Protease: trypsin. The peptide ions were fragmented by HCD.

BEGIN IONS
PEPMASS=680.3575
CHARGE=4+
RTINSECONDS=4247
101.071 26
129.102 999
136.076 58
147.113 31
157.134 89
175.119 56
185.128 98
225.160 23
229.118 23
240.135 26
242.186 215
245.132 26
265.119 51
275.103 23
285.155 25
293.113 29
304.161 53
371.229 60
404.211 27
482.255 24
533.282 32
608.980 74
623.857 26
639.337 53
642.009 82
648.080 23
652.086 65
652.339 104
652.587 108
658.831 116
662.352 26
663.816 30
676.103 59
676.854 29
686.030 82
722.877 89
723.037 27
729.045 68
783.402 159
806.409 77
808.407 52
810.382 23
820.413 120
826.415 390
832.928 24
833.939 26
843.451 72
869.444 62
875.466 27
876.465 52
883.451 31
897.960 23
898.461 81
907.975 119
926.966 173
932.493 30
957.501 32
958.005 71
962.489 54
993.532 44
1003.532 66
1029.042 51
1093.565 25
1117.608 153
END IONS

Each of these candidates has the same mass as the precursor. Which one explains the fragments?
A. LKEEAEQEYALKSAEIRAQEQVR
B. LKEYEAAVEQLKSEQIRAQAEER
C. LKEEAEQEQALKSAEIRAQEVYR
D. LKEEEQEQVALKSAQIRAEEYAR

B, namely LKEYEAAVEQLKSEQIRAQAEER. b and y ions that find a matching peak: 5 for A, 15 for B, 5 for C and 5 for D.

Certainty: confident
Assignments:
immonium Q	101.07
immonium Y	136.08
y1	175.12
b2-NH3	225.16
b2	242.19
y2	304.16
b3	371.23
y12^3	482.26
y22^4	652.09
y22^4 iso1	652.34
y22^4 iso2	652.59
y11^2	658.83
y17^3	662.35
parent-NH3^4	676.10
y18^3	686.03
y12^2	722.88
y19^3	729.05
y20^3	783.40
y21^3	826.42
y14^2	843.45
y15^2	907.98
y16^2	957.50
y16^2 iso1	958.01